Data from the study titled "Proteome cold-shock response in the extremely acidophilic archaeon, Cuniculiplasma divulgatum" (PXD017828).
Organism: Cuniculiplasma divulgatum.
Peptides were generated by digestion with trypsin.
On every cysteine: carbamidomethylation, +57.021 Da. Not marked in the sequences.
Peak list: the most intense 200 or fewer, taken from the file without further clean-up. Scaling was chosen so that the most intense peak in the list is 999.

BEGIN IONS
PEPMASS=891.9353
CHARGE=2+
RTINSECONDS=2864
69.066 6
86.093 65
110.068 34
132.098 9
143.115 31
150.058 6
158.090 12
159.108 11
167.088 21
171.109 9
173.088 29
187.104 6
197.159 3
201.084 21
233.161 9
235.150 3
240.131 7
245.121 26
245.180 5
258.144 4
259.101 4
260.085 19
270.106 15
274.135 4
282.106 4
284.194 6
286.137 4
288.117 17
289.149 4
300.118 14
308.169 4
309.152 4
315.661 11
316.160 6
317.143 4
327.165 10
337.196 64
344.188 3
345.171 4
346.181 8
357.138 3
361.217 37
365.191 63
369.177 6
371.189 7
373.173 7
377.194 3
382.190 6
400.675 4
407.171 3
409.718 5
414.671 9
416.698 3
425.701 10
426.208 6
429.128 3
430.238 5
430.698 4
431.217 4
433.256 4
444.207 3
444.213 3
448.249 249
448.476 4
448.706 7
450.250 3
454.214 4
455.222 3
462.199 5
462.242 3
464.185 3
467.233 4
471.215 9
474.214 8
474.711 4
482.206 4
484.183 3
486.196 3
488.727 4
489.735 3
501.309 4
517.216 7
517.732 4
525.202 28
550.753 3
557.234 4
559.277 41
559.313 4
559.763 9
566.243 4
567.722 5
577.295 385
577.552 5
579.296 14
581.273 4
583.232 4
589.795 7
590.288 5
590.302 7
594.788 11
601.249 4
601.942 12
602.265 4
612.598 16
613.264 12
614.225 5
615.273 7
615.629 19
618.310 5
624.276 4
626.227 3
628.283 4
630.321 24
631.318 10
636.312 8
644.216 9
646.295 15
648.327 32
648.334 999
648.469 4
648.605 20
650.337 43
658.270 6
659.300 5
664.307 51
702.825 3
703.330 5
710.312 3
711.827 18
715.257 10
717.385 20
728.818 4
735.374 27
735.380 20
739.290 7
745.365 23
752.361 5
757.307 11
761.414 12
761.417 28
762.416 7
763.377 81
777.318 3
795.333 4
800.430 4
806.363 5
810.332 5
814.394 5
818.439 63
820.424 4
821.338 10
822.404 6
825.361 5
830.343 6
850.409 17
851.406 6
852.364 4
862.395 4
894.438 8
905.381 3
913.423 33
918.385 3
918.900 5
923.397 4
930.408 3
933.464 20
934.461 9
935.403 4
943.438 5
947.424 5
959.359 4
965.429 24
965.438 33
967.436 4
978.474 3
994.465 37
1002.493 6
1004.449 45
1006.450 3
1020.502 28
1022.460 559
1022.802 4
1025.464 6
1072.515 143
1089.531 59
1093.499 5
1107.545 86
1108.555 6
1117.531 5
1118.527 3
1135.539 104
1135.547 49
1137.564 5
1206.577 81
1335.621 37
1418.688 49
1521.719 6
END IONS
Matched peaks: y3 361.217, y4 448.249, y5 577.295, y6 648.334, y7 761.414, y8 818.439, y9 933.464, y9^2 467.233, y10 1020.502, y14 1418.688, b4 365.191, b5 462.242, b7 664.307, b8 763.377, b9 850.409, b9^2 425.701, b10 965.429, b11 1022.460, b12 1135.539, b13 1206.577, b14 1335.621, b15^2 711.827, b16 1521.719, y1-17 158.090, y2-17 245.121, y3-17 344.188, y4-18 430.238, y5-18 559.277, y6-18 630.321, y8-18 800.430, y10-18 1002.493, b7-18 646.295, b8-18 745.365, b9-18^2 416.698, b10-18 947.424, b10-18^2 474.214, b11-18 1004.449, b12-18 1117.531, b13-18^2 594.788, b14-18^2 659.300, b15-18^2 702.825, b16-18^2 752.361, a7 636.312, a8 735.380, a11 994.465, a12 1107.545, int(AES) 288.117, int(PDS) 300.118, int(SDGI) 373.173, int(GHPD) 407.171, int(PDSVSD) 601.249, b9^2 isotope 426.208, b15-18^2 isotope 703.330, y7 isotope 762.416, b9 isotope 851.406, y9 isotope 934.461, a12 isotope 1108.555, b12-18 isotope 1118.527
Candidates:
1. GLGHPDSVSDGIAESVSR [secure]
Molecular formula: C73H119N23O29; Explained intensity: 70%; Bond coverage: 12 of 17; Species: Cuniculiplasma divulgatum; Residues the ladder does not order: G1-H4, D6-S7, S17-R18